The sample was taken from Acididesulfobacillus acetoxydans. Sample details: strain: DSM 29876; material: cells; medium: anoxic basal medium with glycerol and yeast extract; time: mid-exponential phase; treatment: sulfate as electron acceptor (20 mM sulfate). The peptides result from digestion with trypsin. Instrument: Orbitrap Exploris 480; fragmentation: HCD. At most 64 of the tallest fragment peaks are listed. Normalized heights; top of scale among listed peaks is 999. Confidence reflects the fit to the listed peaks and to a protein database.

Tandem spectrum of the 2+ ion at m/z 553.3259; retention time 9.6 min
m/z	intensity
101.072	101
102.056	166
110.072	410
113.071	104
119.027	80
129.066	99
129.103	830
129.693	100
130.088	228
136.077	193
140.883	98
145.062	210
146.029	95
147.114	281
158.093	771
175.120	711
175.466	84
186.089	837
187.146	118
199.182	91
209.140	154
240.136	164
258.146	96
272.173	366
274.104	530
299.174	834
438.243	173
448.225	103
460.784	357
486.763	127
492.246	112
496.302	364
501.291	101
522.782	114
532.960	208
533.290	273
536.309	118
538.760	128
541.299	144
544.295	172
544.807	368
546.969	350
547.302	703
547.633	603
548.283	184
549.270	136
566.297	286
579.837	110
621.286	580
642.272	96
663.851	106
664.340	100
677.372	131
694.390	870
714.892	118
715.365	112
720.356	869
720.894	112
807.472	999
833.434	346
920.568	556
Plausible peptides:
1. NALIKQYQK - 99%
Modified residues: none; Theoretical neutral mass: 1104.6291 Da; Precursor mass error: +7.3 ppm; Intensity explained: 48%; Source protein: ATP-dependent Clp protease ATP-binding subunit ClpX (clpX, A0A8S0WKL2); Measured neutral mass: 1104.637 Da
Peak identities: y1 = 147.11, y3 = 438.24, y4 = 566.30, y5 = 694.39, y6 = 807.47, y7 = 920.57, y7^2 = 460.78, y8^2 = 496.30, b2 = 186.09, b3 = 299.17, y1-H2O = 129.10, y1-NH3 = 130.09, y2-NH3 = 258.15, y4-H2O = 548.28, y4-NH3 = 549.27, y5-NH3 = 677.37, a2 = 158.09, parent-NH3^2 = 544.81, Q immonium = 101.07, Y immonium = 136.08
Probable second peptide in the scan: SGEIVEETSR/2 at m/z 553.77, with b2 = 145.06, y1 = 175.12, b3 = 274.10, y4 = 492.25, y5 = 621.29, y6 = 720.36